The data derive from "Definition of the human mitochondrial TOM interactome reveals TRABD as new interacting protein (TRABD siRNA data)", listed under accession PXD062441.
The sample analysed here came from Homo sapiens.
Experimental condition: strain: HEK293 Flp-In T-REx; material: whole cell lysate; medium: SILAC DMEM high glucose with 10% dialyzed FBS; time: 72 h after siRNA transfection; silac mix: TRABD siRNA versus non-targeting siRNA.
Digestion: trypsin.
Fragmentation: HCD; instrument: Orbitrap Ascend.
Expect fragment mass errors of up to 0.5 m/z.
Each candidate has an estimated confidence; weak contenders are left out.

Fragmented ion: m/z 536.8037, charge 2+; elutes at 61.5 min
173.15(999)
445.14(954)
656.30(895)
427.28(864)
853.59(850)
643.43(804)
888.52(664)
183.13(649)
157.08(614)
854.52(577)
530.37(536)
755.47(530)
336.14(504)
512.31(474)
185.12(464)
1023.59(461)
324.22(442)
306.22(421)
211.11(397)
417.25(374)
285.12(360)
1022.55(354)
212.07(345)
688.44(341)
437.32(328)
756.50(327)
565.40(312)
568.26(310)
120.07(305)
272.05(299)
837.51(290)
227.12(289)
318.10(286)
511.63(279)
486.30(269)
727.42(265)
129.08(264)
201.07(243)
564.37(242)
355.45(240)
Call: ALSIFNELR(+10.01)
Assignment confidence: 0.95
Modifications: a heavy SILAC label on R9 | Elemental formula: C42[13C]6H79N9[15N]4O14 | Monoisotopic mass: 1071.5952 Da | Bonds covered: 4 of 8 | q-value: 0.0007 | Organism: Homo sapiens
Peak identities:
* 427.28 = y3
* 888.52 = y7
* 157.08 = a2
* 185.12 = y1 or b2
* 688.44 = y5
* 120.07 = imm F
* 272.05 = b3